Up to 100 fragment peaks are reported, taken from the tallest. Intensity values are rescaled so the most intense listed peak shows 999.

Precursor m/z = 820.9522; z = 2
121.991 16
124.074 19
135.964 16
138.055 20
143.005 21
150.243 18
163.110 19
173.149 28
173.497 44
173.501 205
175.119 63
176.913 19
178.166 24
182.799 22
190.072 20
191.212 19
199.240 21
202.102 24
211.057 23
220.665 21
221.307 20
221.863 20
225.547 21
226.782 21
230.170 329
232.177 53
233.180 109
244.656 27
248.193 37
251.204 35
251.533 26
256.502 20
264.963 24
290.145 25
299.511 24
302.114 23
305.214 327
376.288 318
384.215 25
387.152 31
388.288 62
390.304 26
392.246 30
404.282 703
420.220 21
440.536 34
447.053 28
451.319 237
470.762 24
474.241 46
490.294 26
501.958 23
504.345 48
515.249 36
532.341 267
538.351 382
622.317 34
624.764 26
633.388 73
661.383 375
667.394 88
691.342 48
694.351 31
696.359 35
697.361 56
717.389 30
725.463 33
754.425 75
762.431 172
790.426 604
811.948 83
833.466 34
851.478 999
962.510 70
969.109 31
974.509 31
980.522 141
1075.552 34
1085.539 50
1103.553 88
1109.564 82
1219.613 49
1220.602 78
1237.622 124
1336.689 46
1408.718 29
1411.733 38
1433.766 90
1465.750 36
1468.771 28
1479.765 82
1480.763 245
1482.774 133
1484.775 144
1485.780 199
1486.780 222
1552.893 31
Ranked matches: {"[TMTpro]-VQEEPSESK[TMTpro]": "very strong"}
Precursor error: -1.0 ppm; From protein: Ankyrin repeat and sterile alpha motif domain containing 1A (Anks1a, A0A8I6AJG9); Residues: 896-904; Residues the ladder does not order: none
Peak assignments: [(451.319, "y1 +K[TMTpro]"), (538.351, "y2 +S"), (667.394, "y3 +E"), (754.425, "y4 +S"), (851.478, "y5 +P"), (980.522, "y6 +E"), (1109.564, "y7 +E"), (1237.622, "y8 +Q"), (404.282, "b1 +[TMTpro]-V"), (532.341, "b2 +Q"), (661.383, "b3 +E"), (790.426, "b4 +E"), (974.509, "b6 +PS"), (1103.553, "b7 +E"), (833.466, "y5-H2O"), (962.510, "y6-H2O"), (1219.613, "y8-H2O"), (1220.602, "y8-NH3"), (1085.539, "b7-H2O"), (376.288, "a1"), (504.345, "a2"), (633.388, "a3"), (762.431, "a4"), (1075.552, "a7"), (811.948, "precursor-H2O²⁺"), (387.152, "internal QEE"), (305.214, "cleaved tag")]

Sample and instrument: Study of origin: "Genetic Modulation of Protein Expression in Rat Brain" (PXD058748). Organism of origin: Rattus norvegicus. Conditions of this sample: material: whole brain. The digesting enzyme was trypsin. Mass spectrometer Orbitrap Fusion, fragmentation HCD.